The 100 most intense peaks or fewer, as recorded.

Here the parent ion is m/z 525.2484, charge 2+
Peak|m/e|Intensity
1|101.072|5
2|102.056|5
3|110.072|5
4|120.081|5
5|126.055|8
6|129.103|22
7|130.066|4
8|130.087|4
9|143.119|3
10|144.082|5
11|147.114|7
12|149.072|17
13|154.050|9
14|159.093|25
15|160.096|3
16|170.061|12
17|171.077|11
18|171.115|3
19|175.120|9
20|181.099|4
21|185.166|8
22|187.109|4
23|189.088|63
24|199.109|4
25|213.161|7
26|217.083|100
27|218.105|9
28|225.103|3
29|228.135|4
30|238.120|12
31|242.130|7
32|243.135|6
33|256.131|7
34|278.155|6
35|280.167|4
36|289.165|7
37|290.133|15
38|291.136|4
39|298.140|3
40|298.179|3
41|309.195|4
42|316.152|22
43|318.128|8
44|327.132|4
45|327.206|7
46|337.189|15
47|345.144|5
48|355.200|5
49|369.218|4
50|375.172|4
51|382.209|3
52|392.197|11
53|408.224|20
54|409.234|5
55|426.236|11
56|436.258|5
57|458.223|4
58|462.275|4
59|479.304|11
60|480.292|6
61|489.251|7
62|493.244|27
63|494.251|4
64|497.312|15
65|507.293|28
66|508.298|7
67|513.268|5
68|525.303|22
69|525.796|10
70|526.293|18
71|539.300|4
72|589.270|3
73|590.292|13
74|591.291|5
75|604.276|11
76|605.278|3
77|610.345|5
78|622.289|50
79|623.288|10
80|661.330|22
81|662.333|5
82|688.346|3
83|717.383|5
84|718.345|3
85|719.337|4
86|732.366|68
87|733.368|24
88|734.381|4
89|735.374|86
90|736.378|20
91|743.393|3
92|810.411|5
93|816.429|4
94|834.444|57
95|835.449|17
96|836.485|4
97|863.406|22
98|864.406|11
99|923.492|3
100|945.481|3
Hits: {"WMAATAENR": "99%"}
Molecular formula: C44H68N14O14S
Intensity explained: 21%
Bond coverage: 7 of 8
Precursor neutral mass: 1048.482 Da
Order not fixed by the main ion series: A6-E7
Fragment matches:
175.120: y1
289.165: y2
489.251: y4
590.292: y5
661.330: y6
732.366: y7
863.406: y8
318.128: b2
290.133: a2
102.056: immonium E
159.093: immonium W
160.096: immonium W isotope
291.136: a2 isotope
591.291: y5 isotope
662.333: y6 isotope
733.368: y7 isotope
864.406: y8 isotope

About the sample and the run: Taxon: Acididesulfobacillus acetoxydans. Sample conditions: strain: DSM 29876; material: cells; medium: anoxic basal medium with glycerol and yeast extract; time: mid-exponential phase; treatment: nitrate as electron acceptor (20 mM nitrate). The protease here was trypsin. Fragmentation was carried out by HCD, with Orbitrap Exploris 480 as the instrument.